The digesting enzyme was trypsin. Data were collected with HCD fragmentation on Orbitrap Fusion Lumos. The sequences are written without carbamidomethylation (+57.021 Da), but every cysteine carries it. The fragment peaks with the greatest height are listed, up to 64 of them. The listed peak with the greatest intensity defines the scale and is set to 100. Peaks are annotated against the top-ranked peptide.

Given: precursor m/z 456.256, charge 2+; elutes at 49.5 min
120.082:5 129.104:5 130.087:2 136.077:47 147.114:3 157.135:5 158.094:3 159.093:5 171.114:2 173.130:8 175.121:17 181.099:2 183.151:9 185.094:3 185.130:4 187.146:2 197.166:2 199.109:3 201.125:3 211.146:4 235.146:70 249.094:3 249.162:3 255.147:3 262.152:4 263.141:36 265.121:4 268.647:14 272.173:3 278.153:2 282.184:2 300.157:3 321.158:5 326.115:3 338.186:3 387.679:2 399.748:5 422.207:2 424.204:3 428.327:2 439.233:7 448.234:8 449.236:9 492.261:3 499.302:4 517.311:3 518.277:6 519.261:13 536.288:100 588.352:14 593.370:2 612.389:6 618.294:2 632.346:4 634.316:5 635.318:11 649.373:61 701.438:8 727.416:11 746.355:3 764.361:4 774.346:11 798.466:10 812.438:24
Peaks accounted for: 175.121 y1 +R, 338.186 y2 +Y, 439.233 y3 +T, 536.288 y4 +P, 268.647 y4^2, 649.373 y5 +L, 812.438 y6 +Y, 263.141 b2 +VY, 158.094 y1-NH3, 321.158 y2-NH3, 422.207 y3-NH3, 518.277 y4-H2O, 519.261 y4-NH3, 632.346 y5-NH3, 235.146 a2, 171.114 int PT-CO, 181.099 int PT-H2O, 183.151 int LP-CO, 199.109 int PT, 211.146 int LP, 265.121 int TY, 136.077 immonium Y
Shortlist:
#1 VYLPTYR - 99%
Share of listed intensity explained: 69% | Cleavages seen: 6 of 6